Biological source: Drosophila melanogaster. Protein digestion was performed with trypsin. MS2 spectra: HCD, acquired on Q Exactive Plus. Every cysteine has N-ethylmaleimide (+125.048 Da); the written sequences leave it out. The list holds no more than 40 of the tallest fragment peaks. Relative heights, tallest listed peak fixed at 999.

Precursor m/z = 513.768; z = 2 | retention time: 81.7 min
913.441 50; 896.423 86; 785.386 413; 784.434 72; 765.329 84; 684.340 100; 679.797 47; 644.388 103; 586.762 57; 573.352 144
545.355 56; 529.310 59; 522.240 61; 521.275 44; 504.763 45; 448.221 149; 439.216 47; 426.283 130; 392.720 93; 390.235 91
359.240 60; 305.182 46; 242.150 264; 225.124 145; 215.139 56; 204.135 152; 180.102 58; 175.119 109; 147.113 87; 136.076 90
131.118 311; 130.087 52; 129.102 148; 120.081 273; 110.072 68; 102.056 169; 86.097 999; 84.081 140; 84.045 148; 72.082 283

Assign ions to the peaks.
147.113 y1
204.135 y2
390.235 y4
521.275 y5
684.340 y6
785.386 y7
913.441 y8
242.150 b2
129.102 y1-H2O
130.087 y1-NH3
896.423 y8-NH3
448.221 y8-H2O^2+
225.124 b2-NH3
504.763 prec-H2O^2+
72.082 immonium V
84.045 immonium Q-NH3
84.081 immonium K-NH3
86.097 immonium L/I
136.076 immonium Y

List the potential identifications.
LQTYMSVGK - firm
Probable co-eluting peptide: RIGVFAEDEDTTGK (3+), giving y3 305.182, b4 426.283, b5 573.352, b6 644.388, y7 765.329